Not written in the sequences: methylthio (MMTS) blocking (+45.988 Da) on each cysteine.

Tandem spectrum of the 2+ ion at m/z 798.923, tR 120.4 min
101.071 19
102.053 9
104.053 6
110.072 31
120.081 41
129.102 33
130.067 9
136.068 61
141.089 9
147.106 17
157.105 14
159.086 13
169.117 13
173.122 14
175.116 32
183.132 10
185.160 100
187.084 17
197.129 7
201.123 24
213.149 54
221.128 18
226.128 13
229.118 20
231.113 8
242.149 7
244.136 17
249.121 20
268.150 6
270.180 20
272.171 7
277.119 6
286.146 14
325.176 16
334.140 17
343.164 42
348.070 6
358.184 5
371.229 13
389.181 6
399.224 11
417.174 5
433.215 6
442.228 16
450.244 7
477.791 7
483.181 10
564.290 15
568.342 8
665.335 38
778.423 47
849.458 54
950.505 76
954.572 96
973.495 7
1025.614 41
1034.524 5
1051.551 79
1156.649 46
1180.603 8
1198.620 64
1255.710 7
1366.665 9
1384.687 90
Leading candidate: LVGEFTTALTNFQR
Match confidence: confident
Modifications: none | Monoisotopic mass: 1595.8308 Da | Taxon: Gallus gallus | Stretches of unproven order: L1-V2, F12-Q13
Matched peaks:
101.071 19 imm(Q)
102.053 9 n/a
104.053 6 n/a
110.072 31 n/a
120.081 41 imm(F)
129.102 33 n/a
130.067 9 n/a
136.068 61 n/a
141.089 9 n/a
147.106 17 n/a
157.105 14 n/a
159.086 13 n/a
169.117 13 n/a
173.122 14 n/a
175.116 32 y1
183.132 10 n/a
185.160 100 n/a
187.084 17 n/a
197.129 7 n/a
201.123 24 n/a
213.149 54 n/a
221.128 18 n/a
226.128 13 n/a
229.118 20 n/a
231.113 8 n/a
242.149 7 n/a
244.136 17 n/a
249.121 20 n/a
268.150 6 n/a
270.180 20 b3
272.171 7 n/a
277.119 6 n/a
286.146 14 n/a
325.176 16 n/a
334.140 17 GEF internal
343.164 42 n/a
348.070 6 n/a
358.184 5 n/a
371.229 13 a4
389.181 6 n/a
399.224 11 b4
417.174 5 n/a
433.215 6 y3-NH3
442.228 16 n/a
450.244 7 y3
477.791 7 n/a
483.181 10 n/a
564.290 15 y4
568.342 8 n/a
665.335 38 y5
778.423 47 y6
849.458 54 y7
950.505 76 y8
954.572 96 n/a
973.495 7 n/a
1025.614 41 n/a
1034.524 5 y9-NH3
1051.551 79 y9
1156.649 46 n/a
1180.603 8 y10-H2O
1198.620 64 y10
1255.710 7 n/a
1366.665 9 y12-H2O
1384.687 90 y12

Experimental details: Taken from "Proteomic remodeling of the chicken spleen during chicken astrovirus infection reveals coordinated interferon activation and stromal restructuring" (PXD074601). Sample organism: Gallus gallus. Recorded for this sample: strain: specific-pathogen-free White Leghorn; material: spleen; time: 4 days post-infection. Cleaved with trypsin. These spectra were measured on Q Exactive.